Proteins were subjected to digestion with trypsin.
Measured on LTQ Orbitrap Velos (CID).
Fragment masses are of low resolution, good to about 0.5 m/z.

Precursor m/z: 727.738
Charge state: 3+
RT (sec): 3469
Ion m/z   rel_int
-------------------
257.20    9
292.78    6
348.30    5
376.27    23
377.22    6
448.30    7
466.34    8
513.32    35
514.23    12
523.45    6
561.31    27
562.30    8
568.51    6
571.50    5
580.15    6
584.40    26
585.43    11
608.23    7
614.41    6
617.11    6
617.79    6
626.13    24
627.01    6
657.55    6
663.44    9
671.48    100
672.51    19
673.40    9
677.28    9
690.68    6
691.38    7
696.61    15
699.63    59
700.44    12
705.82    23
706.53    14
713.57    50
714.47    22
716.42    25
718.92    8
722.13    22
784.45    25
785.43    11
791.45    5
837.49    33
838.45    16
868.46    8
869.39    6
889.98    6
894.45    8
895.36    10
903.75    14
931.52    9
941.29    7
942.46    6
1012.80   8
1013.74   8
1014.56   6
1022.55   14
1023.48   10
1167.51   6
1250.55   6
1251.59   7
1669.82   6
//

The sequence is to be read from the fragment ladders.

Converting the precursor at m/z 727.738 (3+) to neutral mass gives 2180.192 Da.

The y-ion series, read from the C-terminus, with a start of 19.018 (water plus a proton):
y1 376.27: +357.25 = K(+229.16)
y2 513.32: +137.05 = H
y3 584.40: +71.08 = A
y4 713.57: +129.17 = E
y5 784.45: +70.88 = A
y6 931.52: +147.07 = F
The gap from the last y ion to the whole peptide (MH+) is 1249.68, which corresponds to residues left unassigned

Stepping through the b ions from the N-terminus, beginning from a proton (1.007):
b2 448.30: +447.29 = a gap that fits A + F, or A + M(+15.99), or M + S, after taking off the terminal +229.16 (order open)
b3 561.31: +113.01 = L/I
b5 837.49: +276.18 = a gap that fits E + F, or E + M(+15.99), or L/I + Y (order open)
b7 1022.55: +185.06 = a gap that fits A + N, or G + Q (order open)
b(n) 1250.55: +228.00 = residues left unassigned

These singly charged ions give only part of the sequence: {447.29}L{276.18}{185.06}{228.00}FAEAHK[+229.1629]. Mass does not tell L from I, so L stands for either.

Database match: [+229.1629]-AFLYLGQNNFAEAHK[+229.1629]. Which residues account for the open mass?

[+229.1629]-AF weighs 447.268, for the gap of 447.29.
YL weighs 276.147, for the gap of 276.18.
GQ weighs 185.080, for the gap of 185.06.
NN weighs 228.086, for the gap of 228.00.
Its calculated mass is 2180.178 Da, and the precursor gives 2180.192.

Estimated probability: 99%
Peak labels: y2++ (257.20); y3++ (292.78); y1 (376.27); y1 isotope (377.22); b2 (448.30); y6++ (466.34); y2 (513.32); y2 isotope (514.23); y7++ (523.45); b3 (561.31); b3 isotope (562.30); y8-H2O++ (571.50); y8++ (580.15); y3 (584.40); y3 isotope (585.43); b9++ (626.13); b10++ (699.63); y4 (713.57); y4 isotope (714.47); y5 (784.45); y5 isotope (785.43); b5 (837.49); b5 isotope (838.45); b6 or b14-H2O++ (894.45); b14++ (903.75); y6 (931.52); y14++ (941.29); b7 (1022.55); b7 isotope (1023.48); b9 (1250.55)